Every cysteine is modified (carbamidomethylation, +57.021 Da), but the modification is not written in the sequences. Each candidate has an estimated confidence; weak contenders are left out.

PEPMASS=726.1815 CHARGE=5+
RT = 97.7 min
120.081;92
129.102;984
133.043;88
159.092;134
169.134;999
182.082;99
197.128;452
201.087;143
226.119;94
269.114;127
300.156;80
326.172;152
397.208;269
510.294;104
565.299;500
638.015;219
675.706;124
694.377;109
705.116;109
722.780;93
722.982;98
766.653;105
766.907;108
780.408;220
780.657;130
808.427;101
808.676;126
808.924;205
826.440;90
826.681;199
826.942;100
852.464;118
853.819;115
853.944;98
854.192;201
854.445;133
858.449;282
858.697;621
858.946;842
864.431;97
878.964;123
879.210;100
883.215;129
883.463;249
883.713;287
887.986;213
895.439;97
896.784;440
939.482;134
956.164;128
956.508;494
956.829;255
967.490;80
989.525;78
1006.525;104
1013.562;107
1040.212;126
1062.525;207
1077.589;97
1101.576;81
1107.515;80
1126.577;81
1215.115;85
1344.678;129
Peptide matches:
- PVEALTTVKPYCNEIHAQAQLWLKRDPKASY - 0.99
Mods: only the fixed ones | Chemical formula: C164H256N44O47S | Calculated monoisotopic mass: 3625.8715 Da | Bond coverage: 14 of 30 | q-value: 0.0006 | Precursor neutral mass: 3625.871 Da | Specificity: one end was not made by the enzyme
Labelled peaks: a2 169.134 | y5 565.299 | y16²⁺ 956.508 | b2 197.128 | y22³⁺ 896.784 | b4 397.208 | y16³⁺ 638.015 | y15²⁺ 887.986 | b3 326.172 | int EA 201.087 | y23³⁺ 939.482 | immonium W 159.092 | y22²⁺ 1344.678 | y2 269.114 | y17³⁺ 675.706 | y14²⁺ 852.464 | b7-H2O 694.377 | b5 510.294 | y1 182.082 | precursor-NH3⁵⁺ M+1 722.982 | y21³⁺ 864.431 | precursor-NH3⁵⁺ 722.780 | immonium C(cam) 133.043 | int VEA 300.156

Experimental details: For digestion, Asp-N was used. MS2 spectra: HCD, acquired on Orbitrap Exploris 480.